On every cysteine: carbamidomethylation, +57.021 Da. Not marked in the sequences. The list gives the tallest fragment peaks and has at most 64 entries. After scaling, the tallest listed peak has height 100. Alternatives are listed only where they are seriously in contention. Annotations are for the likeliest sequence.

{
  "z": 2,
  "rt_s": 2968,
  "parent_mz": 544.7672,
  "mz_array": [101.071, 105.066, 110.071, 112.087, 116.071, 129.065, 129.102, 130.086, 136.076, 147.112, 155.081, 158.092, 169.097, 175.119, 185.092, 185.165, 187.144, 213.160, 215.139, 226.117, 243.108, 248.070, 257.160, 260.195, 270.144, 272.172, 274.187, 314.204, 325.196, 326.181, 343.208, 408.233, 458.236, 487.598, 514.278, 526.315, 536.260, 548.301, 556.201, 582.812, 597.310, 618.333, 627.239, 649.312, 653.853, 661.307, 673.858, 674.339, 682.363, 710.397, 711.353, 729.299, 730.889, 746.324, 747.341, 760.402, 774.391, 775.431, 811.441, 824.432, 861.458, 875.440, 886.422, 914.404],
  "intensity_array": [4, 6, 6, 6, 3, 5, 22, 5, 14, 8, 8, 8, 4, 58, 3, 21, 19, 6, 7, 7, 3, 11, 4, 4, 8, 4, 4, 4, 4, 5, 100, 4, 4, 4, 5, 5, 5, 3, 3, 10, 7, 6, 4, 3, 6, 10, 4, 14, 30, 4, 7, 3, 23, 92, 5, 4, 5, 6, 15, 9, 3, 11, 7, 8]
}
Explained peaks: 343.208: y(3), 746.324: b(6), 175.119: y(1), 248.070: b(2), 824.432: y(7)-NH3, 158.092: y(1)-NH3, 597.310: y(5)-NH3, 711.353: y(6)-NH3, 112.087: R-NH3 immonium, 326.181: y(3)-NH3, 325.196: y(3)-H2O, 458.236: y(4), 169.097: PA internal, 729.299: b(6)-NH3
Possible sequences: {"SCLNRDPAR": 0.98}
Modified residues: only the fixed ones | Formula: C42H73N17O15S | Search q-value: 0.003 | Species: Mus musculus | Observed mass: 1087.520 Da | Termini: one end was not made by the enzyme | Order taken from the database: S1-C2, L3-R5, P7-A8

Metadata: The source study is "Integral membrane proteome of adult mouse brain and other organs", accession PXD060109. Organism(s): Mus musculus. Sample details: genotype: wild type; material: spleen; extract: integral membrane fraction (carbonate-extracted); time: adult. Digested with trypsin.